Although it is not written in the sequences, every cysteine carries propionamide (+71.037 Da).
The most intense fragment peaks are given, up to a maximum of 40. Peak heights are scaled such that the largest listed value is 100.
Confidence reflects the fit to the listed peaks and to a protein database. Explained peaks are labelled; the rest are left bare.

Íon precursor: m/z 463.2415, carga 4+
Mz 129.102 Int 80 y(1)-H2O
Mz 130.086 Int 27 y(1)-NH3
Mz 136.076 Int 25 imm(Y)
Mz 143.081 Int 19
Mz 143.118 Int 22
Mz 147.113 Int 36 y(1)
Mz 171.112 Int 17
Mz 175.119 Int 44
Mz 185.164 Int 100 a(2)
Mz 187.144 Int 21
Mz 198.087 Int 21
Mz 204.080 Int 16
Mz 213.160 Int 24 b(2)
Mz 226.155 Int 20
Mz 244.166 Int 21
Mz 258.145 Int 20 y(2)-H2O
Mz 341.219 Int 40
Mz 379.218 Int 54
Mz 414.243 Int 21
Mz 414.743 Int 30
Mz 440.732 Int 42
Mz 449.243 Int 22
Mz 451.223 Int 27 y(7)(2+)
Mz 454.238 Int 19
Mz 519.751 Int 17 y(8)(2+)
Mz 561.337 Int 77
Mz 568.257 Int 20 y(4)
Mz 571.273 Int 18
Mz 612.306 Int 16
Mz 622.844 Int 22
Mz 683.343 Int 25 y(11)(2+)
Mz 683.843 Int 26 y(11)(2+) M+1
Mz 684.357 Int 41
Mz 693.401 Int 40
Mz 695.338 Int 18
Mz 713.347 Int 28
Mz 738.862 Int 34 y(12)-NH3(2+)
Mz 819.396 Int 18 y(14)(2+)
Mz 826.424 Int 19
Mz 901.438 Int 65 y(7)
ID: VLGSQE(+14.02)ALHPVHYEEK (0.40)
Precursor neutral mass: 1848.937 Da

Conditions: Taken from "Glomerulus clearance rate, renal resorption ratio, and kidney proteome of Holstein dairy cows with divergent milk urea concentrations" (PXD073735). Sample origin: Bos taurus. Conditions of this sample: strain: German Holstein; material: kidney cortex and medulla; medium: total mixed ration, 15% crude protein. enzyme=trypsin. Spectrometer: Q Exactive HF.